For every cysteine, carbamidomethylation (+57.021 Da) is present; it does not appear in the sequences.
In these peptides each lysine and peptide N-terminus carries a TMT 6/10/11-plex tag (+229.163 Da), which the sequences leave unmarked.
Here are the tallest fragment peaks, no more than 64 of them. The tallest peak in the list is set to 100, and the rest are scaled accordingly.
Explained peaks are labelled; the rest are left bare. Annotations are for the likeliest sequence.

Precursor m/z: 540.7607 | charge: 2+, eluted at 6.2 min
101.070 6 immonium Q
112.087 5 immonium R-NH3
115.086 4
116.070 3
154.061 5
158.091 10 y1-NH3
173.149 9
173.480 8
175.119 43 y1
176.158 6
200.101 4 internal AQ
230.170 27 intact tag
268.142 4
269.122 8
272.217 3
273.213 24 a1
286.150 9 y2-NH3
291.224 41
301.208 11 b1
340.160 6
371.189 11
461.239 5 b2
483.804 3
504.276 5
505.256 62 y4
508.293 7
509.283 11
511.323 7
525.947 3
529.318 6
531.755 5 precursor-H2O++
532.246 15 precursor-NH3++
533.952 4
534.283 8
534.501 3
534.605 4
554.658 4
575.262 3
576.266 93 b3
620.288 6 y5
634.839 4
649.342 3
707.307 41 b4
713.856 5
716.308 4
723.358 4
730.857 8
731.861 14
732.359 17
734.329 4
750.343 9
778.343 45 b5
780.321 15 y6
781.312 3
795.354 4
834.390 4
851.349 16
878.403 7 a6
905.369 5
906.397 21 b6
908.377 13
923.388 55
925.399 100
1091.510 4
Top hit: ACDMAQR - confident
Modifications: only the fixed ones
Molecular formula: C39[13C]4H74N13[15N]O14S2
Calculated monoisotopic mass: 1079.5055 Da
Matched intensity: 50%
Bond coverage: 6 of 6
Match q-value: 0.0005
From protein: Uncharacterized protein (CHLRE_09g392319v5, A8J064)
Position in protein: 391-397
Protein's organism: Chlamydomonas reinhardtii

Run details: Material from Chlamydomonas reinhardtii was analysed. Recorded for this sample: material: extracellular vesicles from culture medium. Proteins were subjected to digestion with trypsin. Instrument = Orbitrap Fusion; fragmentation = HCD.